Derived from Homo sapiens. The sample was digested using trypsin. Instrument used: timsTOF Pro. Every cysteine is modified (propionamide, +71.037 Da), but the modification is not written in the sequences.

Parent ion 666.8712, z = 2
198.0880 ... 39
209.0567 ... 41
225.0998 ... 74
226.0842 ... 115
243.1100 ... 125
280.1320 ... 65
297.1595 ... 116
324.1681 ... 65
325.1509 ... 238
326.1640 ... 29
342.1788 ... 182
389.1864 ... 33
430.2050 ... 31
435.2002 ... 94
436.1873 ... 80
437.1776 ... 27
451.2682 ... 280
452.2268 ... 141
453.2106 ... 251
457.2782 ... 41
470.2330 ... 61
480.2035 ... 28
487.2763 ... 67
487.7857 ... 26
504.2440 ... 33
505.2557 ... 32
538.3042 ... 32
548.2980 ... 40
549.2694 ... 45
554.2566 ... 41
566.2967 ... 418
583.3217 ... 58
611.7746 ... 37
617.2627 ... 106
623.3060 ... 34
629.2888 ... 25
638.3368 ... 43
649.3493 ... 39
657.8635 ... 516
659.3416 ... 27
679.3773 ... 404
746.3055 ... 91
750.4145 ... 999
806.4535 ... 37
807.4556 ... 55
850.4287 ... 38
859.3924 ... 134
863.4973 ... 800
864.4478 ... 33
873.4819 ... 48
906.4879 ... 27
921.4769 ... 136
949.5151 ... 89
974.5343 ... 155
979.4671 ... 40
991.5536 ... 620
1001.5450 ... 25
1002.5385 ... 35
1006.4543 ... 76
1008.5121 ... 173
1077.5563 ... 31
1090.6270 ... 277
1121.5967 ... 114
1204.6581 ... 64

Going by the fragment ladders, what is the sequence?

A precursor at m/z 666.8712 with charge 2+ means a neutral mass of 1331.728 Da.

The y series is read from the C-terminus and starts from water plus a proton (19.018):
y? 451.2682: +432.2504 = an unassigned stretch
y? 566.2967: +115.0285 = D
y? 679.3773: +113.0806 = L/I
y? 750.4145: +71.0372 = A
y? 863.4973: +113.0828 = L/I
y? 991.5536: +128.0563 = Q
y? 1090.6270: +99.0734 = V
y? 1204.6581: +114.0311 = N
Final y -> MH+: 128.08 = Q

b ladder, read from the N-terminal end, beginning with a proton (1.007):
b2 243.1100: +242.1027 = perhaps N + Q (order unknown)
b3 342.1788: +99.0688 = V
b4 470.2330: +128.0542 = Q
b5 583.3217: +113.0887 = L/I

These steps get as far as QNVQLALD<gap 432.2504>, leaving the gaps open. Each L may be isoleucine.

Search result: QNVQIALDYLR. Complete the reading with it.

- YLR: calculated 432.249, observed 432.2504
Calculated mass 1331.720 Da; observed 1331.728 Da.

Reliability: very high
Assigned peaks: 225.0998 b2-H2O | 226.0842 b2-NH3 | 243.1100 b2 | 324.1681 b3-H2O | 325.1509 b3-NH3 | 342.1788 b3 | 451.2682 y3 | 452.2268 b4-H2O | 453.2106 b4-NH3 | 470.2330 b4 | 487.2763 y8-H2O^2 | 549.2694 y4-NH3 | 566.2967 y4 | 583.3217 b5 | 657.8635 p-H2O^2 | 679.3773 y5 | 750.4145 y6 | 863.4973 y7 | 864.4478 b8-H2O | 974.5343 y8-NH3 | 991.5536 y8 | 1090.6270 y9 | 1204.6581 y10